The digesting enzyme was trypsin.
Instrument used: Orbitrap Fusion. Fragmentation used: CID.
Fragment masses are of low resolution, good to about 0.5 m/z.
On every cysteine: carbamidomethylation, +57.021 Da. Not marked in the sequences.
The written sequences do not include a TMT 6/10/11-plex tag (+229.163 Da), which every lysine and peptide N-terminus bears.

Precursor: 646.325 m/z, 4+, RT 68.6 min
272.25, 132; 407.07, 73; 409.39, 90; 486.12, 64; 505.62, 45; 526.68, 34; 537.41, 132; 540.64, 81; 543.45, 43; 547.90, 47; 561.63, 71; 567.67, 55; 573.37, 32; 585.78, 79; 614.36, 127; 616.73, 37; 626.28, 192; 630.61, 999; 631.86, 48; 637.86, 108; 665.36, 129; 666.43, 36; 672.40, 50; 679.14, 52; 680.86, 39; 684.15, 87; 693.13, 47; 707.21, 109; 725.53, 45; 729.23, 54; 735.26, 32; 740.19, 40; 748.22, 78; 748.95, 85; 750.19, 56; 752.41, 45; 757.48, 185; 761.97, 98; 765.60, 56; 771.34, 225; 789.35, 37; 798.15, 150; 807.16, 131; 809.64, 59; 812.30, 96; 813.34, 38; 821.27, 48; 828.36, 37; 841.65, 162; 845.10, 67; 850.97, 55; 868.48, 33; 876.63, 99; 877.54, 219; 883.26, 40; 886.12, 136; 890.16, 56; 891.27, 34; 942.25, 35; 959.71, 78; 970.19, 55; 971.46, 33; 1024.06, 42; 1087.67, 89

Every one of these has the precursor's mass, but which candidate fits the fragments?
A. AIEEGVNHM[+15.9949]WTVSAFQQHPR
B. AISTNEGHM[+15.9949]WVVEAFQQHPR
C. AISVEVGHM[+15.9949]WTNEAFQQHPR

A
b and y ions matched in the spectrum: 30 for A, 12 for B and 17 for C.

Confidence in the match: 99%
Fragment assignments: 272.25 is y2, 409.39 is y3, 537.41 is y4, 540.64 is b8^2+, 543.45 is b3, 637.86 is y16^3+, 665.36 is y5, 666.43 is y5 iso1, 672.40 is b4, 679.14 is y11^2+, 707.21 is b10^2+, 752.41 is y12^2+, 757.48 is b11^2+, 771.34 is b18^3+, 798.15 is b12-18^2+, 807.16 is b12^2+, 841.65 is b13-18^2+, 886.12 is b14^2+, 959.71 is b15^2+, 1087.67 is b17^2+